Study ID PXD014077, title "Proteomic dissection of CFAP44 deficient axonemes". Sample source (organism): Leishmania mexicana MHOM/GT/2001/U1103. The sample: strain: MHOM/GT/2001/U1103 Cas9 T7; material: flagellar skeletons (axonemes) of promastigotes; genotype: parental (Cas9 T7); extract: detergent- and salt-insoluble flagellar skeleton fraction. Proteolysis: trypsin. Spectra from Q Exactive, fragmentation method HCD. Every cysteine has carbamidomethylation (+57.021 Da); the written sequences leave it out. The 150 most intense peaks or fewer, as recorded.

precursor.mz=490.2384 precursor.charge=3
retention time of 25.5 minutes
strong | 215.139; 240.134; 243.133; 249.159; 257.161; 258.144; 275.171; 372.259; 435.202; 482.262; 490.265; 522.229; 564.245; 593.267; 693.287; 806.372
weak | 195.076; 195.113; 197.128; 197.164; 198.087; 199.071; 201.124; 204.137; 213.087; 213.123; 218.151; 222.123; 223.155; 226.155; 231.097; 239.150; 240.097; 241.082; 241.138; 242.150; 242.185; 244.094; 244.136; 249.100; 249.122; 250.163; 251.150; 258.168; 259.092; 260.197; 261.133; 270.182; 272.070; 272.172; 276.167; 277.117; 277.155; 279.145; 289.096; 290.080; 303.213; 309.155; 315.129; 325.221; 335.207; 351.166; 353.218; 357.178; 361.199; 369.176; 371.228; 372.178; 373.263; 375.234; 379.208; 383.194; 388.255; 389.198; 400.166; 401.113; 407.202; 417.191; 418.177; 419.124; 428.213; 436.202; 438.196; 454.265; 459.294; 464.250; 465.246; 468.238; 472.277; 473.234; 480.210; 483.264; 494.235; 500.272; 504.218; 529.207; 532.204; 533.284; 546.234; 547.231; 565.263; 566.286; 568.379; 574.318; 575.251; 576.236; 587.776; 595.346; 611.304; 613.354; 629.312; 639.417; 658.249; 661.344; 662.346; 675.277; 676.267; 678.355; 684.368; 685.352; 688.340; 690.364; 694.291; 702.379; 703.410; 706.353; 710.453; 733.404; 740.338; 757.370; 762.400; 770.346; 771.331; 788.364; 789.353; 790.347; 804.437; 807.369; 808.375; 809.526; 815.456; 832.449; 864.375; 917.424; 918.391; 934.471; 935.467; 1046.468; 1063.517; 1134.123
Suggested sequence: YLEEKLEECQK
Probability correct: 99%
Other possibilities: -
Modifications: only the fixed ones; Elemental formula: C63H101N15O23S; Calculated mass: 1467.6915 Da; Error: +1.2 ppm; Intensity explained: 39%; Bond coverage: 8 of 10; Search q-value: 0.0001; Protein's organism: Leishmania mexicana; Neutral mass: 1467.693 Da; Residues whose order the peaks leave open: Y1-L2, Q10-K11
Peak annotations:
249.159 a2
250.163 a2 iso1
257.161 y2-H2O
258.144 y2-NH3
275.171 y2
277.155 b2
353.218 internal EKL-H2O
371.228 internal EKL
372.178 internal LEE
401.113 internal EEC-H2O
417.191 y3-H2O
418.177 y3-NH3
419.124 internal EEC
435.202 y3
436.202 y3 iso1
500.272 internal LEEK
532.204 internal LEEC
546.234 y4-H2O
564.245 y4
587.776 y9-H2O^2+
675.277 y5-H2O
676.267 y5-NH3
693.287 y5
694.291 y5 iso1
788.364 y6-H2O
806.372 y6
807.369 y6 iso1
808.375 y6 iso2
934.471 y7
935.467 y7 iso1
1063.517 y8